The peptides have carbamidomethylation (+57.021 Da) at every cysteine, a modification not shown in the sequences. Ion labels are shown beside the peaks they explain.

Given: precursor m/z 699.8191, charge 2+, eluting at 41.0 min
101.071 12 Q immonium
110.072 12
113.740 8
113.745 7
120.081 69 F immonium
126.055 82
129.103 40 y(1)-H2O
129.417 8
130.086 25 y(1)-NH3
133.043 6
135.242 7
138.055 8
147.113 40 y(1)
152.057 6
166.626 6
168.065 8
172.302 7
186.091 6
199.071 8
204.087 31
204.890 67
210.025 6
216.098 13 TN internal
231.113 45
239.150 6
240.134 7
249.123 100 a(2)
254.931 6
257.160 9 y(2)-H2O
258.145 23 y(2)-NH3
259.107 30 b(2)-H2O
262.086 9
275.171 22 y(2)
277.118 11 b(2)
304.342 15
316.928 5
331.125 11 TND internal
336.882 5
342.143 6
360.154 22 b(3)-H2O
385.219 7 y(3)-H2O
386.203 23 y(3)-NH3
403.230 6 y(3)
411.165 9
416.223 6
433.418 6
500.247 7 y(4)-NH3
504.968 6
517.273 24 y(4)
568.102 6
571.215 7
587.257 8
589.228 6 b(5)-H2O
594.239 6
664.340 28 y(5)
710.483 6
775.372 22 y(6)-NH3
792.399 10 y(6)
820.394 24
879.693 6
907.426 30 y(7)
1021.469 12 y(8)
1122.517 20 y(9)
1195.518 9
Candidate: EFTNDQFNQQK
How sure: 0.99
Modified residues: none
Monoisotopic mass: 1397.6212 Da
Explained intensity: 56%
Bonds covered: 9 of 10

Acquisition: Proteolytic enzyme: trypsin. MS/MS acquired on Q Exactive.